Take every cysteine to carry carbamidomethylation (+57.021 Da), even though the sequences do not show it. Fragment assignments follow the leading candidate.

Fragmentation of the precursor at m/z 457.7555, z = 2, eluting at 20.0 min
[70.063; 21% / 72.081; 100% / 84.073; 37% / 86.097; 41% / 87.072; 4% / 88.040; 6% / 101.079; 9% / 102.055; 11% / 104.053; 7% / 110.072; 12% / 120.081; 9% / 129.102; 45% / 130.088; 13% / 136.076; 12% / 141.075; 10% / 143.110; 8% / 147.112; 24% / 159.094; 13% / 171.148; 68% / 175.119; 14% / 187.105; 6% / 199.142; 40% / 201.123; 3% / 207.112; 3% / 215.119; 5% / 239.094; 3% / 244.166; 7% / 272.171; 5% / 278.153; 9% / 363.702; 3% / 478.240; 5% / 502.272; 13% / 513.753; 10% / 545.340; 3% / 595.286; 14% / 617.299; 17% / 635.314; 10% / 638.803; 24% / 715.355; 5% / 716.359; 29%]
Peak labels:
| m/z | ion |
|---|---|
| 175.119 | y1 +R |
| 502.272 | y5 |
| 617.299 | y6 +D |
| 716.359 | y7 +V |
| 199.142 | b2 +VV |
| 171.148 | a2 |
| 72.081 | immonium V |
| 88.040 | immonium D |
Sequence: VVVDAANAR
Assignment confidence: very high
Mods: none
Formula: C38H67N13O13
Calculated mass: 913.4981 Da
Intensity explained: 43%
Cleavages seen: 4 of 8
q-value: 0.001
Neutral mass: 913.496 Da
Order taken from the database: A5-A8

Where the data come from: The material is from Musa AAB Group. Conditions of this sample: material: fruit pulp; extract: phenol extraction, ammonium acetate precipitation, tryptic digest. The proteins had been digested by trypsin. Analysis was carried out on Q Exactive.